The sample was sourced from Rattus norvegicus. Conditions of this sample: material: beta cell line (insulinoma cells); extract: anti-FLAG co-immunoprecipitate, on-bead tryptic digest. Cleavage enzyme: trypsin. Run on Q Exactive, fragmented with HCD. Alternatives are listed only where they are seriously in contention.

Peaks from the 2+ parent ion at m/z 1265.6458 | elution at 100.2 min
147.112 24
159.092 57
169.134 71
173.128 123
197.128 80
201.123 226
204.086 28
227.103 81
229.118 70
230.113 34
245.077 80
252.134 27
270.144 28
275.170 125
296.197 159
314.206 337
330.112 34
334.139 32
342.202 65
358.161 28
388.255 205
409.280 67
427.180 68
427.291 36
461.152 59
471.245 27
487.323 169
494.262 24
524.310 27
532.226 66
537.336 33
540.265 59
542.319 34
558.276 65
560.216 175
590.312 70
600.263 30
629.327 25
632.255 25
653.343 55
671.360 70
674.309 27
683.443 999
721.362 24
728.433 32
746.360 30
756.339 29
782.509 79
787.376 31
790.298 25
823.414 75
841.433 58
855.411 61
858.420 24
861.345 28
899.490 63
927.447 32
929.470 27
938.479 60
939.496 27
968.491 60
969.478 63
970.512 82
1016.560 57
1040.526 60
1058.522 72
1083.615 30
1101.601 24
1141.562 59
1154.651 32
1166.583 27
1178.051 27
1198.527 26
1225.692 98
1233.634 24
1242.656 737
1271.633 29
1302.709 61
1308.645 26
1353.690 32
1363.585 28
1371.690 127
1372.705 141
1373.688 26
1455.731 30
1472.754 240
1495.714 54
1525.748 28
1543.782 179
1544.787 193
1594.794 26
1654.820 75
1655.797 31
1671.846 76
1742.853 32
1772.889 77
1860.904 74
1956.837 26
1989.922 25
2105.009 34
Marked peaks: 147.11: y1 | 169.13: int. VP-CO | 173.13: a2 | 197.13: int. VP | 201.12: b2 | 227.10: int. EP | 229.12: int. ID | 230.11: int. TQ | 245.08: int. DE | 275.17: y3 | 296.20: b3-H2O | 314.21: b3 | 330.11: int. PEC | 342.20: int. LID | 358.16: int. IDE | 388.26: y4 | 409.28: b4-H2O | 427.29: b4 | 461.15: int. PECM | 471.25: int. LIDE | 487.32: y5 | 524.31: b5-H2O | 537.34: int. PVVLGA | 542.32: b5 | 560.22: int. PECMV | 653.34: b6-H2O | 671.36: b6 | 683.44: y7 | 782.51: y8 | 841.43: b8-H2O | 969.48: b9-H2O | 1016.56: y10 | 1040.53: b10-H2O | 1141.56: b11-H2O | 1242.66: y12 | 1353.69: y13-H2O | 1371.69: y13 | 1372.71: y13 13C | 1455.73: y14-NH3 | 1472.75: y14 | 1543.78: y15 | 1544.79: y15 13C | 1654.82: y16-NH3 | 1671.85: y16 | 1772.89: y17
Possible sequences:
#1 SILIDESTQATEPECMVPVVLGAK - very high
Mods: none | Formula: C109H184N26O38S2 | Calculated mass: 2529.2706 Da | Error: +2.5 ppm | Intensity explained: 72% | Protein's organism: Rattus norvegicus